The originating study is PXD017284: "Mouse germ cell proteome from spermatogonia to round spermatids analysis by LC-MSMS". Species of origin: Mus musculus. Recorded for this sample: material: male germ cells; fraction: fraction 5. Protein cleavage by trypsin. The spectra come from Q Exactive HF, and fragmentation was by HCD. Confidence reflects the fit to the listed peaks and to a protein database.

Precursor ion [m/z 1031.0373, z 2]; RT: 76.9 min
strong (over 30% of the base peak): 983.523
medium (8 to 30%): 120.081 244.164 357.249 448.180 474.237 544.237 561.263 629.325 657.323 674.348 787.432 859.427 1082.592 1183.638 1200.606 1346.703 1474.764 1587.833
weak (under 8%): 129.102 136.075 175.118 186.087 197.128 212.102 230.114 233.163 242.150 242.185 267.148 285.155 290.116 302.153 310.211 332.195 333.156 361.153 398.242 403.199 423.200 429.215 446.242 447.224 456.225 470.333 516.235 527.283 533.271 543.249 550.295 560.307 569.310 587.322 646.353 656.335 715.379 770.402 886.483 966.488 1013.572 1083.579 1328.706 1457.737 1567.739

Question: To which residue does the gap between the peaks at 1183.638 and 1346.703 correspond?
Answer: That is a gap of 163.065, so it matches tyrosine (Y) (residue mass 163.063).

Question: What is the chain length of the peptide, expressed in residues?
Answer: 20 residues.

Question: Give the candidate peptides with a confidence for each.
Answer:
* ATGMLLQYTVPGAEAAAQLR	very strong, 99%

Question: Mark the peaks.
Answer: 136.075 Imm-Y | 175.118 y1 | 197.128 int. VP | 212.102 b3-18 | 230.114 b3 | 242.150 int. LQ | 290.116 int. TGM | 302.153 int. GML | 333.156 a4 | 361.153 b4 | 403.199 int. TGML | 446.242 a5 | 456.225 b5-18 | 474.237 b5 | 569.310 b6-18 | 587.322 b6 | 715.379 b7 | 983.523 y10 | 1082.592 y11 | 1183.638 y12 | 1346.703 y13 | 1457.737 y14-17 | 1474.764 y14 | 1587.833 y15

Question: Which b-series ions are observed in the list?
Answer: b3, b4, b5, b6 and b7.

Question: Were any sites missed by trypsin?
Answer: No missed sites.

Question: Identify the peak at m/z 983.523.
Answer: What appears at m/z 983.523 is y10, namely the last 10 residues (PGAEAAAQLR), charge 1+.